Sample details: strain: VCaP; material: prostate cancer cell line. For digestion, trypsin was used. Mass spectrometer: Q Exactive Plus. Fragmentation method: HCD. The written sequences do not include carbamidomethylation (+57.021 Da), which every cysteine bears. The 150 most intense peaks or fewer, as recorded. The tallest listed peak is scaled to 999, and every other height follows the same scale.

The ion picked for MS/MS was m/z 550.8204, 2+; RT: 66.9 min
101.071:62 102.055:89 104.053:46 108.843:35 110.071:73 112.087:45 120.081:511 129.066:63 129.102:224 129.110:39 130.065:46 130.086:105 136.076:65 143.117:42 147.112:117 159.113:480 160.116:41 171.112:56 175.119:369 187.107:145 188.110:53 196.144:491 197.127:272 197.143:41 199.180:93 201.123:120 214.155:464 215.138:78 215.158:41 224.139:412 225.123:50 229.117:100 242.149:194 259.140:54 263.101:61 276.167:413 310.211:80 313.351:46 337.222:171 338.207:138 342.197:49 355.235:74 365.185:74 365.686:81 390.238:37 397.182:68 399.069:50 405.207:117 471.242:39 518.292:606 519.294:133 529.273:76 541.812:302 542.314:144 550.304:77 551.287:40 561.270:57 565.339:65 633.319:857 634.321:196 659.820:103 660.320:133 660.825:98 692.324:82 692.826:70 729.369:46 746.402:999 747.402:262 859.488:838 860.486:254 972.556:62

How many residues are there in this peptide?
It has 9 residues.

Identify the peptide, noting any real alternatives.
  QLIIDLETR [99%]

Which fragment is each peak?
746.40 y6; 633.32 y5; 859.49 y7; 518.29 y4; 214.16 a2; 276.17 y2; 224.14 b2-H2O; 175.12 y1; 541.81 precursor-H2O²⁺; 747.40 y6+i; 860.49 y7+i; 634.32 y5+i; 242.15 b2; 337.22 b3-H2O; 542.31 precursor-H2O²⁺+i; 338.21 b3-NH3; 519.29 y4+i; 201.12 int ID-CO; 405.21 y3; 229.12 int ID; 102.06 imm(E); 355.24 b3; 565.34 b5-H2O; 101.07 a1; 259.14 y2-NH3; 225.12 b2-NH3; 729.37 y6-NH3; 112.09 imm(R-NH3); 215.16 a2+i; 471.24 int IDLE

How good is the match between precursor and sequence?
Since the calculated m/z is 550.8191, the error works out to +2.3 ppm.

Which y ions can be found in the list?
y1, y2, y3, y4, y5, y6 and y7.

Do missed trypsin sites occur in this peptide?
No.

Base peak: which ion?
At m/z 746.402: y6, corresponding to the last 6 residues (IDLETR), charge 1+.